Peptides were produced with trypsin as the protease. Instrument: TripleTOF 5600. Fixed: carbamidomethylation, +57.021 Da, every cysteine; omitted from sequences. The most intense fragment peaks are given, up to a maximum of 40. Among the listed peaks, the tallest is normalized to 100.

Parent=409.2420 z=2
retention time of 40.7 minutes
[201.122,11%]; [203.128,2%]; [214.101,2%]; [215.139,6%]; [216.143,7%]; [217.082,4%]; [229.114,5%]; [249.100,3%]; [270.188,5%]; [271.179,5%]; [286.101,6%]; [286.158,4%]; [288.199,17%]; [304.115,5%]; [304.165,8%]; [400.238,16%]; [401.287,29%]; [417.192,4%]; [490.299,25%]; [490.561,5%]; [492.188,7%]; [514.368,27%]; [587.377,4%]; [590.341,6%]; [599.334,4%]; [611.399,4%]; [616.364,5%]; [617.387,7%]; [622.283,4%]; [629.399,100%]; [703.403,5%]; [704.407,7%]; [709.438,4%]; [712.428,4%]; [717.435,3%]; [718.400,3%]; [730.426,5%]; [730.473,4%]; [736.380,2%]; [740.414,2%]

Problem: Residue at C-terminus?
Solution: Arginine, i.e. R.

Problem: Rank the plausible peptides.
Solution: STDLLLR, probability 0.90

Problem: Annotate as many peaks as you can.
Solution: 629.40 y5, 401.29 y3, 514.37 y4, 288.20 y2, 400.24 prec-H2O++, 286.10 b3-H2O, 304.12 b3, 271.18 y2-NH3, 611.40 y5-H2O, 217.08 int. TD, 417.19 b4, 712.43 y6-H2O